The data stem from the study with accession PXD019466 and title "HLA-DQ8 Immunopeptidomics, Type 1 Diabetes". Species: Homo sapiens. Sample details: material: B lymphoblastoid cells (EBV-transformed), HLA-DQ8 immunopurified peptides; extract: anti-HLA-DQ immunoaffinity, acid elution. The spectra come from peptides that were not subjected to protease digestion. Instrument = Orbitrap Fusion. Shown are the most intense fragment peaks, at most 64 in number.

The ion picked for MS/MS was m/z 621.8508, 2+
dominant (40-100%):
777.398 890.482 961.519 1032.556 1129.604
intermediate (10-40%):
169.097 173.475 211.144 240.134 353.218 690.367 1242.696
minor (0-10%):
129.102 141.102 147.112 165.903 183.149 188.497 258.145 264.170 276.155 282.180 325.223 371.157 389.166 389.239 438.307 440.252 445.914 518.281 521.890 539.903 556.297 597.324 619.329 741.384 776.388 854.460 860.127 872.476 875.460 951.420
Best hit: LPAALSATEIEK
How sure: 0.99
Modified residues: none | Chemical formula: C55H95N13O19 | Monoisotopic mass: 1241.6867 Da | Mass error: +0.3 ppm | Matched intensity: 93% | Backbone bonds with an ion: 11 of 11 | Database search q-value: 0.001
Ion assignments:
1129.604,y11
1032.556,y10
777.398,y7
961.519,y9
890.482,y8
240.134,int PAA
1242.696,p
353.218,b4
169.097,int PA
690.367,y6
211.144,b2
183.149,a2
325.223,a4
619.329,y5
282.180,b3
141.102,int PA-CO
389.239,y3
276.155,y2
129.102,y1-H2O
518.281,y4
854.460,b9
872.476,y8-H2O
556.297,y11-H2O++
258.145,y2-H2O
389.166,int SATE
440.252,int PAALS
147.112,y1
264.170,b3-H2O